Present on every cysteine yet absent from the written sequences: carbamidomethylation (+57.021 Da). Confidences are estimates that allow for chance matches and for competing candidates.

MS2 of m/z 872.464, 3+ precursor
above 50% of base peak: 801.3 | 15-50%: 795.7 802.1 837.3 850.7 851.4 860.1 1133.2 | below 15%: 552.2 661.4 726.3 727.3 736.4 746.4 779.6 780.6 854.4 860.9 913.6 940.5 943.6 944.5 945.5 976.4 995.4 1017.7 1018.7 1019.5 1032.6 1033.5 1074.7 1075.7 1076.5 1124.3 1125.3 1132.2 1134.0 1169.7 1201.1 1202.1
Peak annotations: 552.2 is y5, 736.4 is y7 +AI, 661.4 is y12++, 945.5 is y18++, 1202.1 is y22++, 726.3 is b6, 995.4 is b9 +GIV, 940.5 is b17++, 1032.6 is b19++ +AI, 727.3 is b6 isotope
Suggested sequence: VIHDNFGIVEGLM(ox)TTVHAITATQK(+4)
Probability: 99%
Mods: oxidation on M13 and a SILAC label on K24; Monoisotopic mass: 2614.3727 Da; Intensity explained: 12%; Cleavages seen: 6 of 23; Species: Homo sapiens; Neutral mass: 2614.370 Da

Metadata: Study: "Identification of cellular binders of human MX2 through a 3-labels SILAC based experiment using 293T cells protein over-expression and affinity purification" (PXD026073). Organism(s): Homo sapiens. SILAC-labelled 293T cells transfected with tagged constructs; streptavidin affinity purification; pooled samples on SDS-PAGE, in-gel trypsin digestion; nanoLC C18 reversed phase, Orbitrap Velos Pro, data-dependent Top20 CID. Recorded for this sample: strain: 293T; material: cell lysate; extract: streptavidin affinity purification. Enzymatic digestion was performed using trypsin. Measured on LTQ Orbitrap Velos. Fragment tolerance: 0.5 m/z.